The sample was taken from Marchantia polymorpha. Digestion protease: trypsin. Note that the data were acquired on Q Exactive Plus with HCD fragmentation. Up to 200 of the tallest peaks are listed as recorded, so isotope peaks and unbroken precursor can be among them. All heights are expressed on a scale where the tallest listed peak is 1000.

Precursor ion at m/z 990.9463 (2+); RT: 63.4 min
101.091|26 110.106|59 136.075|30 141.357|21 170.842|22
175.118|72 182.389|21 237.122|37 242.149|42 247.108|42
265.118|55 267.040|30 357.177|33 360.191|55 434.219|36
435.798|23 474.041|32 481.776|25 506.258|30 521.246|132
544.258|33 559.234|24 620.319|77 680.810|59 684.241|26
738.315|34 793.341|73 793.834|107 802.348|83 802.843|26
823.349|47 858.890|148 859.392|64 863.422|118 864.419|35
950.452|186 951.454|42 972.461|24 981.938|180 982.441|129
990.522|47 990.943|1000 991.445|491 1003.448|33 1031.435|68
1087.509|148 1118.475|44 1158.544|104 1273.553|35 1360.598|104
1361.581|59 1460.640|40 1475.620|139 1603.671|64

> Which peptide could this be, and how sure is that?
{"YTIQDSDAHSGWVSC[Carbamidomethyl]VR": "99%"}

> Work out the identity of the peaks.
136.075: Y immonium, 175.118: y1, 237.122: a2, 242.149: IQ internal, 247.108: b2-H2O, 265.118: b2, 357.177: IQD internal, 360.191: b3-H2O, 434.219: y3, 506.258: b4, 521.246: y4, 544.258: y9^2, 620.319: y5, 680.810: y12^2, 738.315: y13^2, 793.341: y14-H2O^2, 793.834: y14-NH3^2, 802.348: y14^2, 802.843: y14^2 13C, 823.349: b7, 858.890: y15^2, 859.392: y15^2 13C, 863.422: y7, 864.419: y7 13C, 950.452: y8, 951.454: y8 13C, 981.938: p-H2O^2, 982.441: p-H2O^2 13C, 990.943: p^2, 991.445: p^2 13C, 1003.448: a9, 1031.435: b9, 1087.509: y9, 1118.475: b10, 1158.544: y10, 1273.553: y11, 1360.598: y12, 1361.581: b12, 1460.640: b13, 1475.620: y13, 1603.671: y14

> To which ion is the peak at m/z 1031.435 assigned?
m/z 1031.435 corresponds to b9, i.e. the first 9 residues (YTIQDSDAH), charge 1+.

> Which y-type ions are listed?
y1, y3, y4, y5, y7, y8, y9, y10, y11, y12, y13, y14 and y15.